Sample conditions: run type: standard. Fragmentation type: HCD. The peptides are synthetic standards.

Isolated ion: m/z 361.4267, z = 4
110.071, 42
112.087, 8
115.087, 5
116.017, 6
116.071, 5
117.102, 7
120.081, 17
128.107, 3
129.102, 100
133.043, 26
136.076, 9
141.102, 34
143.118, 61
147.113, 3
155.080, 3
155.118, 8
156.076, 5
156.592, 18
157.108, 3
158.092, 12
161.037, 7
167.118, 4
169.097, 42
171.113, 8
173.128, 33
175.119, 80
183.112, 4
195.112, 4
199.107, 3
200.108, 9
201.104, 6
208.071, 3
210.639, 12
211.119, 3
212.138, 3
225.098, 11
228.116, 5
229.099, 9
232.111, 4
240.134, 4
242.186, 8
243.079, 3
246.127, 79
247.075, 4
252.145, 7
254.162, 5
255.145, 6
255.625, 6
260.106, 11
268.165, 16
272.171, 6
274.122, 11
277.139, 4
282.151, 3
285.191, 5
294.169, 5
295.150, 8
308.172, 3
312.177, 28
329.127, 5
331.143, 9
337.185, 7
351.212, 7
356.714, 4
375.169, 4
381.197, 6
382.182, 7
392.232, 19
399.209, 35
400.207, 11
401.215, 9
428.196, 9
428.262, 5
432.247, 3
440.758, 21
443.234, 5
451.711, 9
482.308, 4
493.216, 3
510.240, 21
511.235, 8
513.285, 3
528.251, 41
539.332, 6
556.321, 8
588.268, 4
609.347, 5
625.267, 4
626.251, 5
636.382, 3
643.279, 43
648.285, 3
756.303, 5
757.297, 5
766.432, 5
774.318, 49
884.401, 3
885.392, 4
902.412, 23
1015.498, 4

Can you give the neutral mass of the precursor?
With 1.00728 as the proton mass, (m/z − 1.00728) × 4 = 1441.678 Da.

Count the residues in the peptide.
Residues: 12.

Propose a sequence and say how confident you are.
{"PAVC(+57.02)LKMDESHR": "99%"}

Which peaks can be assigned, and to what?
175.119 is y_1+; 312.177 is y_2+; 156.592 is y_2++; 399.209 is y_3+; 200.108 is y_3++; 528.251 is y_4+; 643.279 is y_5+; 774.318 is y_6+; 902.412 is y_7+; 451.711 is y_7++; 1015.498 is y_8+; 588.268 is y_9++; 169.097 is b_2+; 268.165 is b_3+; 428.196 is b_4+; 157.108 is y_1-H2O+; 158.092 is y_1-NH3+; 294.169 is y_2-H2O+; 295.150 is y_2-NH3+; 381.197 is y_3-H2O+; 382.182 is y_3-NH3+; 510.240 is y_4-H2O+; 255.625 is y_4-H2O++; 625.267 is y_5-H2O+; 626.251 is y_5-NH3+; 756.303 is y_6-H2O+; 757.297 is y_6-NH3+; 884.401 is y_7-H2O+; 885.392 is y_7-NH3+; 141.102 is a_2+; 143.118 is AV-CO internal; 171.113 is AV internal; 225.098 is SH internal; 232.111 is VC(+57.02)-CO internal; 242.186 is LK internal; 246.127 is C(+57.02)L-CO internal; 247.075 is MD internal; 260.106 is VC(+57.02) internal; 274.122 is C(+57.02)L internal; 331.143 is AVC(+57.02) internal; 375.169 is KMD internal; 110.071 is H immonium; 112.087 is R-NH3 immonium; 133.043 is C(cam) immonium

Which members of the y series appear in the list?
y1, y2, y3, y4, y5, y6, y7, y8 and y9.

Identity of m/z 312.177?
At m/z 312.177 the ion is y_2+, which denotes the last 2 residues (HR), charge 1+.

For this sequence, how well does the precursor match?
From the calculated m/z, 361.4274, an error of -2.0 ppm follows.

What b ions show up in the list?
b2, b3 and b4.